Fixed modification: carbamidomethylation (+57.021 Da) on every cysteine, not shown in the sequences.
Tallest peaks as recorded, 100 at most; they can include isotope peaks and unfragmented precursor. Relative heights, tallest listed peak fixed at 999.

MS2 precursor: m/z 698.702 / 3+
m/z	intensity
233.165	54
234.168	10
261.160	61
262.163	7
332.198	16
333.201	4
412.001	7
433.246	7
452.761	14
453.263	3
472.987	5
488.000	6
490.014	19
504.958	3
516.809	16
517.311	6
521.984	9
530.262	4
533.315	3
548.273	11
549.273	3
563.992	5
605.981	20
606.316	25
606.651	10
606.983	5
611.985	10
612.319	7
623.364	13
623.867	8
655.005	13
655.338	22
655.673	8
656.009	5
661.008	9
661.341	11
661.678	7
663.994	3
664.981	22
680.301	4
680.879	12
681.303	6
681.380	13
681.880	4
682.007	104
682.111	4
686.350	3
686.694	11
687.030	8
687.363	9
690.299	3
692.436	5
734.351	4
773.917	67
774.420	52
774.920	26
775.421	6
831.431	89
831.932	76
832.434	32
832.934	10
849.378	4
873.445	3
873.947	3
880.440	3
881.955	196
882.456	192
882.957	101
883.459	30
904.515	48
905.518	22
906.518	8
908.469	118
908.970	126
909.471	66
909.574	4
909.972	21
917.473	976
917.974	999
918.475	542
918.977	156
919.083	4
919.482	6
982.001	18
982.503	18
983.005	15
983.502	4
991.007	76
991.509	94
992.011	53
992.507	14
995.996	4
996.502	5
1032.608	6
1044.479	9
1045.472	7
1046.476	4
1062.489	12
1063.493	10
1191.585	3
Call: LFATDWDNVKPDVYILGK [very high]
PTMs: none | Elemental formula: C99H148N22O28 | Theoretical neutral mass: 2093.0833 Da | Explained intensity: 92% | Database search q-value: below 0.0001 | From protein: Ornithine aminotransferase 2 (rocD2, P60297) | Organism: Staphylococcus aureus | Order not shown by the fragments: N8-V9, P11-D12, V13-K18
Peak identities: 917.974 y16^2 13C | 917.473 y16^2 | 918.475 y16^2 13C2 | 881.955 y15^2 | 882.456 y15^2 13C | 918.977 y16^2 13C3 | 908.970 y16-H2O^2 13C | 908.469 y16-H2O^2 | 882.957 y15^2 13C2 | 991.509 y17^2 13C | 831.431 y14^2 | 831.932 y14^2 13C | 991.007 y17^2 | 773.917 y13^2 | 909.471 y16-H2O^2 13C2 | 261.160 b2 | 233.165 a2 | 992.011 y17^2 13C2 | 774.420 y13^2 13C | 904.515 y8 | 832.434 y14^2 13C2 | 883.459 y15^2 13C3 | 774.920 y13^2 13C2 | 905.518 y8 13C | 909.972 y16-H2O^2 13C3 | 982.503 y17-H2O^2 13C | 982.001 y17-H2O^2 | 516.809 y9^2 | 332.198 b3 | 983.005 y17-H2O^2 13C2 | 992.507 y17^2 13C3 | 452.761 y8^2 | 681.380 y12^2 13C | 623.364 y11^2 | 680.879 y12^2 | 1062.489 b9 | 661.341 y17^3 13C | 548.273 b5 | 832.934 y14^2 13C3 | 234.168 a2 13C | 1063.493 b9 13C | 611.985 y16^3 | 1044.479 b9-H2O | 661.008 y17^3 | 623.867 y11^2 13C | 906.518 y8 13C2 | 661.678 y17^3 13C2 | 262.163 b2 13C | 433.246 b4 | 612.319 y16^3 13C | 775.421 y13^2 13C3 | 517.311 y9^2 13C | 1032.608 y9 | 692.436 y6 | 734.351 b6 | 983.502 y17-H2O^2 13C3 | 530.262 b5-H2O | 333.201 b3 13C | 681.880 y12^2 13C2 | 849.378 b7 | 453.263 y8^2 13C | 549.273 b5 13C | 880.440 b15-H2O^2

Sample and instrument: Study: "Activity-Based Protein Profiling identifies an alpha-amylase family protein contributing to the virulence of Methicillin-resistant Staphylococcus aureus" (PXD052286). Species of origin: Staphylococcus aureus. Experimental condition: strain: USA300 JE2; material: cells; medium: tryptic soy agar with 100 mM MgCl2; time: 24 h growth; extract: streptavidin enrichment of probe-labelled proteins. Protein cleavage by trypsin. Note that the data were acquired on LTQ Orbitrap with CID fragmentation.